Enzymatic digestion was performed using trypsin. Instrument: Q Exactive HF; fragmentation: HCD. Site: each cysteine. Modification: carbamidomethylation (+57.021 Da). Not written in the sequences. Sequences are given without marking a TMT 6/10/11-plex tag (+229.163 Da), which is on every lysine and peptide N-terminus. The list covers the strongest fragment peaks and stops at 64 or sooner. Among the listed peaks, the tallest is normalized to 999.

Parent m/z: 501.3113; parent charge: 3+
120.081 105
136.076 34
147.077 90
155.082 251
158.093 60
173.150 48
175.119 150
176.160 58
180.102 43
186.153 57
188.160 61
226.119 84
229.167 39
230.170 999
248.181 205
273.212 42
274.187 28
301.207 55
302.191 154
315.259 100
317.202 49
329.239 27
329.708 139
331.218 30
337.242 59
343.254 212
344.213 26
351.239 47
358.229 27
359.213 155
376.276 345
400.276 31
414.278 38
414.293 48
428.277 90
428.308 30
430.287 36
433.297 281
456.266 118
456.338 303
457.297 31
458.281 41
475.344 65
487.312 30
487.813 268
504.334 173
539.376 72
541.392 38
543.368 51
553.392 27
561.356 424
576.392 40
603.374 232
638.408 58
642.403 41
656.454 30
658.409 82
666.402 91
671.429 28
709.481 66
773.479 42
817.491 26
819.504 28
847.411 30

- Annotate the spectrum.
  376.276: y1+, 433.297: y2+, 504.334: y3+, 561.356: y4+, 658.409: y5+, 329.708: y5++, 343.254: b1+, 456.338: b2+, 603.374: b3+, 773.479: b5+, 487.312: y3-NH3+, 539.376: b3-CH4SO+, 709.481: b5-CH4SO+, 315.259: a1+, 226.119: internal GAP, 230.170: whole tag

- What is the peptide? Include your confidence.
  IIM[Oxidation]LGAPGAGK
Estimated confidence: high

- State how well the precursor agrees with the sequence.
  From the calculated m/z, 501.3107, an error of +1.1 ppm follows.

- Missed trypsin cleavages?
  Zero missed sites.